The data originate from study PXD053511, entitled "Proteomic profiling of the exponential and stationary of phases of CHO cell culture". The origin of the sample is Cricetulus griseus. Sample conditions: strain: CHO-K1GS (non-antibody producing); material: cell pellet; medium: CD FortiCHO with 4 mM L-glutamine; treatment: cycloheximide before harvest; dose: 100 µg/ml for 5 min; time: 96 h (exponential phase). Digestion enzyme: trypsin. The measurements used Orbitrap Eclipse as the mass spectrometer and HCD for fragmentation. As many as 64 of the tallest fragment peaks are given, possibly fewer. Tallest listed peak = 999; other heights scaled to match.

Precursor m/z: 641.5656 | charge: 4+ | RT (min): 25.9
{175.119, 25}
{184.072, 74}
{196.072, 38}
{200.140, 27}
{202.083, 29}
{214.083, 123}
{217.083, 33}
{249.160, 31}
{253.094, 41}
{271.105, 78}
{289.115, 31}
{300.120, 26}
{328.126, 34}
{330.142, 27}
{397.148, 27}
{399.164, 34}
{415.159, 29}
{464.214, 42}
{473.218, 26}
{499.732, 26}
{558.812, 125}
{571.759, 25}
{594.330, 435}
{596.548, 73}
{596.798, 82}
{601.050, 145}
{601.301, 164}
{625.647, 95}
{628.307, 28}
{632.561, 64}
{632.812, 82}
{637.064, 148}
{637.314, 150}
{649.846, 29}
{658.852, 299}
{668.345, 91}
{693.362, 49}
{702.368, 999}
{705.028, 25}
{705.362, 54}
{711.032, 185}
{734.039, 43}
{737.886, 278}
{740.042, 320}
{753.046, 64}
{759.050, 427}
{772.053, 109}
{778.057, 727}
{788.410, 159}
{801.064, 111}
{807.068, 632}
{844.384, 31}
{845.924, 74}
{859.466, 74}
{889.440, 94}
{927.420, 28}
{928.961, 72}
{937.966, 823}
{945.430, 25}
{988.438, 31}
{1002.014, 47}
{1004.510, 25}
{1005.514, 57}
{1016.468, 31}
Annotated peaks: 175.12 y1 +R, 859.47 y8, 558.81 y10^2 +TR, 594.33 y11^2 +A, 658.85 y12^2 +E, 702.37 y13^2 +S, 737.89 y14^2 +A, 788.41 y15^2 +T, 845.92 y16^2 +D, 889.44 y17^2 +S, 937.97 y18^2 +P, 625.65 y18^3, 1002.01 y19^2 +K, 668.35 y19^3, 711.03 y21^3 +GA, 740.04 y22^3 +S, 759.05 y23^3 +G, 778.06 y24^3 +G, 807.07 y25^3 +S, 289.12 b4, 988.44 b12, 649.85 y12-H2O^2, 693.36 y13-H2O^2, 928.96 y18-H2O^2, 214.08 b3-H2O, 271.11 b4-H2O, 328.13 b5-H2O, 415.16 b6-H2O, 571.76 b14-H2O^2, 844.38 b19-NH3^2, 637.06 p-H2O^4, 637.31 p-NH3^4, 184.07 internal-SGG-H2O, 200.14 internal-AK, 202.08 internal-SGG, 217.08 internal-DT, 300.12 internal-PSD
Putative peptide: GSSGGSGAKPSDTASEATRPATSTLNR [99%]
Modified residues: none
Elemental formula: C101H171N35O43
Calculated monoisotopic mass: 2562.2270 Da
Precursor error: +2.5 ppm
Intensity explained: 82%
Bonds covered: 17 of 26
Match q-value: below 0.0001
Observed mass: 2562.233 Da
Order not shown by the fragments: G1-S2, G7-A8, T18-R19, P20-N26